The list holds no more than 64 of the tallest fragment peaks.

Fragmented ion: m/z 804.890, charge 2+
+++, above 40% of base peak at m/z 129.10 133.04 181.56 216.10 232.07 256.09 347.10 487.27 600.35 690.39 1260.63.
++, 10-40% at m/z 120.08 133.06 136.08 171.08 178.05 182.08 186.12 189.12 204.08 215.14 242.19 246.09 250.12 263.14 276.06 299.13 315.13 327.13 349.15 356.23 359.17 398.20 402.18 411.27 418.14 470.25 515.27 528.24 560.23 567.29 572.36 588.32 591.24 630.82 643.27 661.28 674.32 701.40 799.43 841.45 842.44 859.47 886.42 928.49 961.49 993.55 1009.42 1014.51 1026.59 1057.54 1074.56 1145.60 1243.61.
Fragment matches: 189.12 (y2 +AV), 349.15 (y3 +C[+57.0215]), 1009.42 (y10), 242.19 (b2 +IK), 356.23 (b3 +N), 487.27 (b4 +M), 600.35 (b5 +I), 701.40 (b6 +T), 859.47 (b8 +GT), 1074.56 (b10 +SQ), 1145.60 (b11 +A), 1260.63 (b12 +D), 630.82 (b12 2+), 470.25 (b4-NH3), 841.45 (b8-H2O), 842.44 (b8-NH3), 928.49 (b9-H2O), 1057.54 (b10-NH3), 1243.61 (b12-NH3), 572.36 (a5), 315.13 (int(QAD)), 347.10 (int(ADC[+57.0215])), 359.17 (int(NMI)), 418.14 (int(ADC[+57.0215]A)), 133.04 (immonium C(cam))
Rank 1: IKNMITGTSQADC[+57.0215]AV
Probability correct: 99%
Runners-up: none in contention
Molecular formula: C65H113N19O24S2 | Monoisotopic mass: 1607.7647 Da | Intensity explained: 40% | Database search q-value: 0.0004 | Neutral mass: 1607.765 Da | Peptide ends: one end was not made by the enzyme

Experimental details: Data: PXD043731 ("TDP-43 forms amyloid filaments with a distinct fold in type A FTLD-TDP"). Organism: Homo sapiens. Digestion of the proteins employed chymotrypsin. Fragmentation by HCD; spectra measured on Orbitrap Eclipse.